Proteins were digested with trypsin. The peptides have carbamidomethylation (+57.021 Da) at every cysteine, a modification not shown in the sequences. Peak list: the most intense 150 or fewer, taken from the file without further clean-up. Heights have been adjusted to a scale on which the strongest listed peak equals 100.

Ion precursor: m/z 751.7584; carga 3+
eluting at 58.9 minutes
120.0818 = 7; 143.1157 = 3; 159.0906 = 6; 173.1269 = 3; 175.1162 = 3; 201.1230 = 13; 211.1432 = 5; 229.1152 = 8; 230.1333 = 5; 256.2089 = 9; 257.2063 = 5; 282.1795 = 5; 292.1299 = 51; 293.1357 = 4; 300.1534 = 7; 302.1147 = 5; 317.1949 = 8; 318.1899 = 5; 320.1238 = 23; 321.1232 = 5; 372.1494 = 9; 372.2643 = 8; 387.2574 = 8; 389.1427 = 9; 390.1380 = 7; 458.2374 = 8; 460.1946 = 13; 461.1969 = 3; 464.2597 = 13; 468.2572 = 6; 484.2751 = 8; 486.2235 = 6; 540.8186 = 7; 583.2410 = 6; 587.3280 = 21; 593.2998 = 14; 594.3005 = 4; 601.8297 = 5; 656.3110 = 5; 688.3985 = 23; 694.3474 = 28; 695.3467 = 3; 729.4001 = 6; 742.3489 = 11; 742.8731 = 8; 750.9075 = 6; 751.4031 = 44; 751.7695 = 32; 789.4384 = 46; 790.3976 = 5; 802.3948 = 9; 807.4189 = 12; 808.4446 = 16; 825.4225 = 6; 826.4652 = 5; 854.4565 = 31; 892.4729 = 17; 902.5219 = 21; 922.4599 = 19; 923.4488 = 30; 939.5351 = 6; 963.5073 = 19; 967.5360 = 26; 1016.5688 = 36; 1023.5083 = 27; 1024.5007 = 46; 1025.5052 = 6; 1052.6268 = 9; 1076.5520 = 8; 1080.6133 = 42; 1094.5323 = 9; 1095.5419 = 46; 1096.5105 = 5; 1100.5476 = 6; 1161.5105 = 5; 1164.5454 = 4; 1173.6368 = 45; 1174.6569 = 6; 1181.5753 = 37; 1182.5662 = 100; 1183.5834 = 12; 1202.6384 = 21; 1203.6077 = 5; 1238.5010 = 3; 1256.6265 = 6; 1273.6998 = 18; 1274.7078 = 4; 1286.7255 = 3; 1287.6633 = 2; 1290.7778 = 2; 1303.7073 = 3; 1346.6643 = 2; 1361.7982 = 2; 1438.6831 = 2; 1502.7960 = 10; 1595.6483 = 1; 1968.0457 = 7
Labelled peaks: 372.2643 [y3], 729.4001 [y6], 892.4729 [y7], 963.5073 [y8], 1173.6368 [y10], 587.3280 [y10 2+], 1286.7255 [y11], 201.1230 [b3 2+], 854.4565 [b7], 967.5360 [b8], 484.2751 [b8 2+], 1080.6133 [b9], 540.8186 [b9 2+], 1290.7778 [b11], 1361.7982 [b12], 300.1534 [y5-NH3 2+], 1052.6268 [y18-H2O 2+], 282.1795 [internal-PLA]
Peptide call: MLRPLNELLPLAYIEDPKK
P(correct): 90%
Monoisotopic mass: 2252.2603 Da; Precursor mass error: -3.1 ppm; Matched intensity: 21%; Bond coverage: 8 of 18; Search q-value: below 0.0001